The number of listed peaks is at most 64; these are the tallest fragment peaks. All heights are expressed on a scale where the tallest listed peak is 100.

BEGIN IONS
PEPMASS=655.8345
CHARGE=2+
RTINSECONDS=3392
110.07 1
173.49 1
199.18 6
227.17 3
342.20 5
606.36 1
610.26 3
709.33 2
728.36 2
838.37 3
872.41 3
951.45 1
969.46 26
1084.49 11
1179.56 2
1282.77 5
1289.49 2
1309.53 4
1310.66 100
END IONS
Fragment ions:
* 110.07 = imm. H
* 199.18 = a2
* 227.17 = b2
* 342.20 = b3
* 728.36 = y7
* 872.41 = y9
* 951.45 = b10
* 969.46 = y10
* 1084.49 = y11
* 1179.56 = b12
* 1310.66 = prec
Putative peptide: ILDPGSSGSHVEI - 99%
Formula: C56H91N15O21
Monoisotopic mass: 1309.6514 Da
Precursor mass error: +2.3 ppm
Explained intensity: 88%
Protein match: snRNA-activating protein complex subunit 4 (SNAPC4, Q5SXM2)
Position in protein: 20-32
Observed mass: 1309.654 Da
Residues the ladder does not order: G5-S6, S7-H10, V11-E12

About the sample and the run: Organism(s): Homo sapiens. Conditions of this sample: run type: fraction series; strain: SK-N-MC expressing HLA-A*02:01; material: cells; health: Ewing sarcoma; treatment: untreated; extract: HLA class I peptides (bb7.2 immunoprecipitation); fraction: 8. No protease step here; the peptides were measured undigested. Data were collected on Orbitrap Fusion.